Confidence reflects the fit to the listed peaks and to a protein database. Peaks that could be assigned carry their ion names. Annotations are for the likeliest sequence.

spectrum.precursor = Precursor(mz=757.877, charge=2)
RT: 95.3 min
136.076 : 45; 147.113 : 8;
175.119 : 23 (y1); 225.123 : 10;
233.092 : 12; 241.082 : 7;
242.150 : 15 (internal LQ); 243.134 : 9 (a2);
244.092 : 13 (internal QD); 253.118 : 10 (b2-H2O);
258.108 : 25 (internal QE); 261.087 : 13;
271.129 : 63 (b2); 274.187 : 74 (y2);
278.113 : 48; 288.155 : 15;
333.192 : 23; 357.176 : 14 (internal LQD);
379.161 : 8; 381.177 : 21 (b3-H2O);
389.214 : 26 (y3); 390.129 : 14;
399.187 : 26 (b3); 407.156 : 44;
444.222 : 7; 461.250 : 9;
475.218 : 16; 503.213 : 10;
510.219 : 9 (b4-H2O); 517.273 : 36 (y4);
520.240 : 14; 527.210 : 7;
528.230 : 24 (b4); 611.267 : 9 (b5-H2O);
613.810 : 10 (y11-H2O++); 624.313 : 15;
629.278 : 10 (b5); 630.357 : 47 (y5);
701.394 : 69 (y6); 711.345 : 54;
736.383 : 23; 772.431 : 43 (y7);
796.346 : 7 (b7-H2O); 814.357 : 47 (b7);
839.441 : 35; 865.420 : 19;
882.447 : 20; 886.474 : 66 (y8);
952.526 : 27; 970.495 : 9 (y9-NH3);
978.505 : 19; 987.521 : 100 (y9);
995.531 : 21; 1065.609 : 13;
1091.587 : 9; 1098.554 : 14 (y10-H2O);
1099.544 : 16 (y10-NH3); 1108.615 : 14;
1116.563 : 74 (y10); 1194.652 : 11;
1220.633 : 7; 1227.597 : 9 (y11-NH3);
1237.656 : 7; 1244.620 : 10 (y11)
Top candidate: (fo)-ELQETNAALQDVR
Certainty: 85%
Chemical formula: C62H103N19O25; Calculated monoisotopic mass: 1513.7373 Da; Explained intensity: 60%; Bonds covered: 11 of 12; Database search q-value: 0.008; Precursor neutral mass: 1513.739 Da; Stretches of unproven order: E1-L2

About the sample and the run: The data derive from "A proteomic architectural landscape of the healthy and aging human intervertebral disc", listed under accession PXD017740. Organism: Homo sapiens. Spatial proteomics of human lumbar intervertebral discs from a young and an aged cadaver, sampling 11 locations (outer and inner annulus fibrosus, nucleus pulposus and transition zone) across three disc levels to build a reference proteome and describe age-related changes. The digest was prepared with trypsin. The mass spectrometer used was Orbitrap Fusion Lumos, with HCD as the fragmentation method.